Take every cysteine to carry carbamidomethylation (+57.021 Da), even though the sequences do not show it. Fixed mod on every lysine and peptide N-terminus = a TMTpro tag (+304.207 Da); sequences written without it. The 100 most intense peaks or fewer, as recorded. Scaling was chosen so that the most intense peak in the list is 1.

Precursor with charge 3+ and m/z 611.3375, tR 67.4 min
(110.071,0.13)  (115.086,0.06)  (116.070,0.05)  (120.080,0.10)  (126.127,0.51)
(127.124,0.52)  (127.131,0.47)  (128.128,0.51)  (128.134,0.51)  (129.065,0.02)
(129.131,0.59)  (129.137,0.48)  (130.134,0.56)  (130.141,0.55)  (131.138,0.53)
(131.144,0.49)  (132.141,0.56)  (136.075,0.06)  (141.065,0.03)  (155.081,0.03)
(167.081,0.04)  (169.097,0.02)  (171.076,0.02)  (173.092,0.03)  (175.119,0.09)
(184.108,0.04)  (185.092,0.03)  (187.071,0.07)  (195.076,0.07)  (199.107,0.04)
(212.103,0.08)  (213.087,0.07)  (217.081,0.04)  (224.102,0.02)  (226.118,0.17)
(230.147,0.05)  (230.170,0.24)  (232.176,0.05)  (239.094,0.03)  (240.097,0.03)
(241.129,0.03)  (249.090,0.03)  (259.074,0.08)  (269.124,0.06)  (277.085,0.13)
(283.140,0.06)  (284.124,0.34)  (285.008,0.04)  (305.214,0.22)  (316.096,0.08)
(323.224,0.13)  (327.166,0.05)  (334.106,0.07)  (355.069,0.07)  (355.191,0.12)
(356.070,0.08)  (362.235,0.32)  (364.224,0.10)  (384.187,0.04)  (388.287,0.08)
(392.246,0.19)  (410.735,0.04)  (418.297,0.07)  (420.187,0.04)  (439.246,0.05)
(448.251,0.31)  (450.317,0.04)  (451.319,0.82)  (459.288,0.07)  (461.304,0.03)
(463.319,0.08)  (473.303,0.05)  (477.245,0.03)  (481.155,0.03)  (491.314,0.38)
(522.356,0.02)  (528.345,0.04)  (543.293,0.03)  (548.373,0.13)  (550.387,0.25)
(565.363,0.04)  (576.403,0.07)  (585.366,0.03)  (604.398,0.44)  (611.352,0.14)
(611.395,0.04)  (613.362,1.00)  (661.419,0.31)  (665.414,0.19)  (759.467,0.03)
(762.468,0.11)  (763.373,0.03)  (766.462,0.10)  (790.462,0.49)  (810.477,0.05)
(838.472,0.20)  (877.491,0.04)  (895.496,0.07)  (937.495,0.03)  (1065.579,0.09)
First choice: SVLGEM(ox)ETDVK, 99%
Modifications: oxidation on M6
Elemental formula: C66[13C]14H136N14[15N]4O27S
Calculated monoisotopic mass: 1830.9894 Da
Error: +0.7 ppm
Bonds covered: 10 of 10
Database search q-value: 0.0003
Protein match: Cullin-7 (Cul7, Q8VE73)
Residues: 103-113
Stretches of unproven order: none
Fragment annotation: 451.319 = y1; 550.387 = y2; 665.414 = y3; 766.462 = y4; 895.496 = y5; 448.251 = y5²⁺; 392.246 = b1; 491.314 = b2; 604.398 = b3; 661.419 = b4; 790.462 = b5; 937.495 = b6; 877.491 = y5-H2O; 439.246 = y5-H2O²⁺; 473.303 = b2-H2O; 463.319 = a2; 576.403 = a3; 762.468 = a5; 316.096 = GEM(ox)-H2O internal; 334.106 = GEM(ox) internal; 305.214 = cleaved tag; 126.127 = reporter; 127.124 = reporter; 127.131 = reporter; 128.128 = reporter; 128.134 = reporter; 129.131 = reporter; 129.137 = reporter; 130.134 = reporter; 130.141 = reporter; 131.138 = reporter; 131.144 = reporter; 132.141 = reporter

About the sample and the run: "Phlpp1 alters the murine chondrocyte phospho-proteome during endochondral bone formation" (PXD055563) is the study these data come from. The sample material stems from Mus musculus. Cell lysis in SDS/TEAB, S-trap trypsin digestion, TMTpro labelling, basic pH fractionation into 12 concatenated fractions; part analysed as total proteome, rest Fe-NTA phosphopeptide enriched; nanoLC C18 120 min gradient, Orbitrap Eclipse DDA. Recorded for this sample: material: chondrocytes; extract: total protein (unenriched); fraction: 10. Proteins were cut into peptides with trypsin.